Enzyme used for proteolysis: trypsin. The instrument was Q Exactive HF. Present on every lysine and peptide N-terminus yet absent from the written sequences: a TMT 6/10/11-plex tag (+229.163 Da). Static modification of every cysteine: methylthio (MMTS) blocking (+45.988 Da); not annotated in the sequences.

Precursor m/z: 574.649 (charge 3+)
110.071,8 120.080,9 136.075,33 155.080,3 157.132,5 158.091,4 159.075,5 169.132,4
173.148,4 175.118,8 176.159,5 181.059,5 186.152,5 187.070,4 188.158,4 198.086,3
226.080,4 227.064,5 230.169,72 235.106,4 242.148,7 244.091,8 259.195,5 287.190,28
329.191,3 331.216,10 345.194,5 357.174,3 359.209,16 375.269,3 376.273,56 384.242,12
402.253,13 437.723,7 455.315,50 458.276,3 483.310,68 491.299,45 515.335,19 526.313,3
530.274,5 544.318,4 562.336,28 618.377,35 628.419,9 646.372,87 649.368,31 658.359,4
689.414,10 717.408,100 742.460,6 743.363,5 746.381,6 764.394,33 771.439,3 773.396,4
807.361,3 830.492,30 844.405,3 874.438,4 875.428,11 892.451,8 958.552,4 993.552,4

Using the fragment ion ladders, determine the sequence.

Precursor neutral mass is 1720.925 Da (m/z 574.649, charge state 3+).

Reading from the C-terminal end, the y series starts at water plus a proton (19.018):
y1 376.273: +357.255 = K(+229.16)
y2 491.299: +115.026 = D
y3 562.336: +71.037 = A
y4 649.368: +87.032 = S
y5 764.394: +115.026 = D
y6 892.451: +128.057 = Q
From the last y ion to the intact peptide (MH+): 829.48 = residues not identified by this step

b ions: N-terminus first, starting mass one proton (1.007):
b1 287.190: +286.183 = G with the terminal +229.16
b2 384.242: +97.052 = P
b3 483.310: +99.068 = V
b4 646.372: +163.062 = Y
b5 717.408: +71.036 = A
b6 830.492: +113.084 = L/I
b7 958.552: +128.060 = Q

The assignment is GPVYALQDSADK, and calculation gives its mass as 1720.940 Da. Note that the steps do not separate L from I.

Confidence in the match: 99%
Fragment ions: {"immonium Y": 136.075, "int. SA": 159.075, "int. AD": 187.070, "tag ion": 230.169, "int. YA": 235.106, "int. LQ": 242.148, "int. QD": 244.091, "a1": 259.195, "b1": 287.190, "int. LQD": 357.174, "y1": 376.273, "b2": 384.242, "y6-H2O^2": 437.723, "a3": 455.315, "b3": 483.310, "y2": 491.299, "y8-NH3^2": 530.274, "y3": 562.336, "a4": 618.377, "b4": 646.372, "y4": 649.368, "a5": 689.414, "b5": 717.408, "y5-H2O": 746.381, "y5": 764.394, "b6": 830.492, "y6-H2O": 874.438, "y6-NH3": 875.428, "y6": 892.451, "b7": 958.552}